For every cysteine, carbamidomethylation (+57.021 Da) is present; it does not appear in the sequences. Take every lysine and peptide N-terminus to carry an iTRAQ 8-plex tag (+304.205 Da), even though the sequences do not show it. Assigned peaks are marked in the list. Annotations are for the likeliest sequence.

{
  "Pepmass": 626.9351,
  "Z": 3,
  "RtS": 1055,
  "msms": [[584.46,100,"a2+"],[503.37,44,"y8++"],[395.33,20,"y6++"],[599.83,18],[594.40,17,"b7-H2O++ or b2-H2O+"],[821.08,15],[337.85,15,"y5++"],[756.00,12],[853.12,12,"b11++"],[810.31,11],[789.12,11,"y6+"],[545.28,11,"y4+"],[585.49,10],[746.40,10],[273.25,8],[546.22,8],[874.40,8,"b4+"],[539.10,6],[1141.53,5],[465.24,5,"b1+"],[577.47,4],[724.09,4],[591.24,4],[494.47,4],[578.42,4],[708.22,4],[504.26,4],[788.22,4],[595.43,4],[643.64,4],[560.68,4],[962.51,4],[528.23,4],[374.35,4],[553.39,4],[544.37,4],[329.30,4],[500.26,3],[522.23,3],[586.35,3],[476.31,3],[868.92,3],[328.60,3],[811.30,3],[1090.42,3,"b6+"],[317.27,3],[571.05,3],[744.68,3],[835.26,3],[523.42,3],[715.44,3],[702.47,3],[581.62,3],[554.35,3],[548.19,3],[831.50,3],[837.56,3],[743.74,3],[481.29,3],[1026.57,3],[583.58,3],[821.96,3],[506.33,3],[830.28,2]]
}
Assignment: CM(ox)M(ox)DTDDEVRDR
Match confidence: 99%
Runners-up: nothing close
Modifications: oxidation on M2 and oxidation on M3 | Formula: C64[13C]7H119N22[15N]O30S3 | Monoisotopic mass: 1877.7861 Da | Intensity explained: 50% | Backbone bonds with an ion: 6 of 11 | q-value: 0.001 | Neutral mass: 1877.783 Da

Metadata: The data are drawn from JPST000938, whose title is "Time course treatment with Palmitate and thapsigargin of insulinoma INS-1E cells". The biological material was derived from Rattus rattus. The peptides come from proteins digested with trypsin. Mass spectrometer LTQ Orbitrap Velos, fragmentation CID. Fragment tolerance: 0.5 m/z.